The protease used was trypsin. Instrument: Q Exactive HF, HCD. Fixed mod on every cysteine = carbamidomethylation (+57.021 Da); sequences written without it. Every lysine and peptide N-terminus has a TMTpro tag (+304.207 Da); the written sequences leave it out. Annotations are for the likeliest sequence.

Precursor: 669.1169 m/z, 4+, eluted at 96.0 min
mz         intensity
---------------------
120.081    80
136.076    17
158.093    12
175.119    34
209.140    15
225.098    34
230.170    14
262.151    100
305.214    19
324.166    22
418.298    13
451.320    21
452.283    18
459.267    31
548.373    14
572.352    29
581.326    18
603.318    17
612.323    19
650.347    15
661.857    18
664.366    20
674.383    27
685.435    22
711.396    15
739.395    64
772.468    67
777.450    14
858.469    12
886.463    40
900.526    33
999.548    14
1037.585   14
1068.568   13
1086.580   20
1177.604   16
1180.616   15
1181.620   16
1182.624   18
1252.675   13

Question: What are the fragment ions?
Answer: 120.081 -> immonium F; 158.093 -> y(1)-17; 175.119 -> y(1); 225.098 -> internal SH; 305.214 -> intact tag; 324.166 -> internal SHV; 452.283 -> b(1); 459.267 -> y(4); 572.352 -> y(5); 581.326 -> b(2); 603.318 -> b(8)-18^2+; 612.323 -> b(8)^2+; 650.347 -> b(3)-18; 661.857 -> b(9)^2+; 685.435 -> y(6); 711.396 -> b(10)^2+; 739.395 -> b(4); 772.468 -> y(7); 858.469 -> a(5); 886.463 -> b(5); 900.526 -> y(8); 999.548 -> b(6); 1037.585 -> y(9); 1068.568 -> b(7)-18; 1086.580 -> b(7); 1252.675 -> y(11)

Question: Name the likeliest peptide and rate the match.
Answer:
* FESAFLSHVVSQHQSLLGNIR (prob. 0.99)

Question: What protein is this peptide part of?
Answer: ATP synthase F(1) complex subunit alpha, mitochondrial (Atp5f1a, P15999), residues 507 to 527 (shared; other genes: 1).

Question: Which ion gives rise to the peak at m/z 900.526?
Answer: What appears at m/z 900.526 is y(8), namely the last 8 residues (QSLLGNIR), charge 1+.

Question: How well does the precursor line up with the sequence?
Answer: The m/z should be 669.1163 in theory, so the error is +1.0 ppm.